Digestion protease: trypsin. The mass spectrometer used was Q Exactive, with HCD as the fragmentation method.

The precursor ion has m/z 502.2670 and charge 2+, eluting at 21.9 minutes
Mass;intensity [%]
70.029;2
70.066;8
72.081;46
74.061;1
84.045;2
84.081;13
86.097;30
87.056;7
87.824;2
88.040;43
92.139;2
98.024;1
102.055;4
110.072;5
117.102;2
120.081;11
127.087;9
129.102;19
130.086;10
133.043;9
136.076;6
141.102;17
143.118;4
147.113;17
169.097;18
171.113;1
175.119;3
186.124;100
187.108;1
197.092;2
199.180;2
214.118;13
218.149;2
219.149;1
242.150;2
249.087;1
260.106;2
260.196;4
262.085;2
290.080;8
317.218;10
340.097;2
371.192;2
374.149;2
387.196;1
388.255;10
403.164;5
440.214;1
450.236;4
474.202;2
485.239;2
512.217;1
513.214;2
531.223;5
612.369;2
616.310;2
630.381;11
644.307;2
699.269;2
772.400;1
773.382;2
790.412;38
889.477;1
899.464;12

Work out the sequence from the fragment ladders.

The precursor sits at m/z 502.2670 with charge 2+, so the neutral mass is 1002.519 Da.

y ions read from the C-terminal end; the starting point is water plus a proton (19.018):
y1 147.113: +128.095 = K
y2 260.196: +113.083 = L/I
y3 317.218: +57.022 = G
y4 388.255: +71.037 = A
y6 630.381: +242.126 = a gap consistent with E + L/I, or K + N
y7 790.412: +160.031 = C(+57.02)
y8 889.477: +99.065 = V
Subtract the last y ion from the whole peptide (MH+): 114.05 = N

Series: b; read from: N-terminus; start: a proton (1.007):
b2 214.118: +213.111 = a gap consistent with G + R, or N + V
b3 374.149: +160.031 = C(+57.02)

What the steps support is NVC(+57.02)(242.126 Da)AGLK; they leave the rest open. Read L as L or I.

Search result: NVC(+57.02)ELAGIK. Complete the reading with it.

Gap 242.126 -> EL (242.127)
The whole peptide comes to 1002.517 Da, against 1002.519 measured.

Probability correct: 0.99
Matched peaks: 72.081 -> imm V | 84.045 -> imm E-H2O | 84.081 -> imm K-NH3 | 86.097 -> imm L/I | 87.056 -> a1 | 102.055 -> imm E | 129.102 -> y1-H2O | 130.086 -> y1-NH3 | 133.043 -> imm C(cam) | 143.118 -> int. GI-CO | 147.113 -> y1 | 171.113 -> int. GI | 186.124 -> a2 | 197.092 -> b2-NH3 | 214.118 -> b2 | 242.150 -> int. LAG | 260.106 -> int. VC(+57.02) | 260.196 -> y2 | 262.085 -> int. C(+57.02)E-CO | 290.080 -> int. C(+57.02)E | 317.218 -> y3 | 371.192 -> int. ELAG | 374.149 -> b3 | 387.196 -> y7-NH3²⁺ | 388.255 -> y4 | 403.164 -> int. C(+57.02)EL | 474.202 -> int. C(+57.02)ELA | 612.369 -> y6-H2O | 630.381 -> y6 | 772.400 -> y7-H2O | 773.382 -> y7-NH3 | 790.412 -> y7 | 889.477 -> y8